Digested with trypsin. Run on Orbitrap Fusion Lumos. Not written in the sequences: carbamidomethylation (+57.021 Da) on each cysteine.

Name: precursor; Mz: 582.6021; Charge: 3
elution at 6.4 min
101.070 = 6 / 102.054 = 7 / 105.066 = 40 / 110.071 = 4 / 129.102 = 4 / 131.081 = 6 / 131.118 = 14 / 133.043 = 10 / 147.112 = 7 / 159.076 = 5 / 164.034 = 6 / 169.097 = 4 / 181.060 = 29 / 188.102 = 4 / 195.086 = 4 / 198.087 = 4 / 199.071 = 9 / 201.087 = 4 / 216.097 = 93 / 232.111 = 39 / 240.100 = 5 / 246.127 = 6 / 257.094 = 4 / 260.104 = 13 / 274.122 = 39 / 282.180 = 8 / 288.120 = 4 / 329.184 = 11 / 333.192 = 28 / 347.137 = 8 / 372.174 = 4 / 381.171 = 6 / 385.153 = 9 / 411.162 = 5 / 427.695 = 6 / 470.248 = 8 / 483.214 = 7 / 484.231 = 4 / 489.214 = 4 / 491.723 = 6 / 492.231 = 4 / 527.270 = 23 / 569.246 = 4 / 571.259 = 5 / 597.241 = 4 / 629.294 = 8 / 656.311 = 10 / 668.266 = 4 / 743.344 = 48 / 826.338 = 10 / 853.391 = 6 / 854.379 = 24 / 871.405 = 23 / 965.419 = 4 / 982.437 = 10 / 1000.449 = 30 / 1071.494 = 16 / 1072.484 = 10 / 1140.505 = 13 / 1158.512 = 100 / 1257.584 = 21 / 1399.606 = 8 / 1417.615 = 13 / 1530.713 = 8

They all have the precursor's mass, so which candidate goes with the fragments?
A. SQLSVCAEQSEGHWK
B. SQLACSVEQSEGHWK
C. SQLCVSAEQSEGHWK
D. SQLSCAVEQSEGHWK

C
The b and y ions that match come to 14 for A, 13 for B, 18 for C and 13 for D.

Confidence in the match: high, 99%
What each peak is: 147.112 y1 | 333.192 y2 | 470.248 y3 | 527.270 y4 | 656.311 y5 | 743.344 y6 | 372.174 y6^2+ | 871.405 y7 | 1000.449 y8 | 1071.494 y9 | 1158.512 y10 | 1257.584 y11 | 629.294 y11^2+ | 1417.615 y12 | 1530.713 y13 | 216.097 b2 | 329.184 b3 | 489.214 b4 | 129.102 y1-H2O | 853.391 y7-H2O | 854.379 y7-NH3 | 427.695 y7-NH3^2+ | 982.437 y8-H2O | 491.723 y8-H2O^2+ | 1140.505 y10-H2O | 1399.606 y12-H2O | 198.087 b2-H2O | 199.071 b2-NH3 | 571.259 b5-NH3 | 1072.484 b10-H2O | 188.102 a2 | 131.081 internal-SA-CO | 159.076 internal-SA | 195.086 internal-GH | 201.087 internal-AE | 232.111 internal-CV-CO | 246.127 internal-LC-CO | 260.104 internal-CV | 274.122 internal-LC | 288.120 internal-SAE | 347.137 internal-CVS | 411.162 internal-SEGH | 101.070 immonium Q | 102.054 immonium E | 110.071 immonium H | 133.043 immonium C(cam)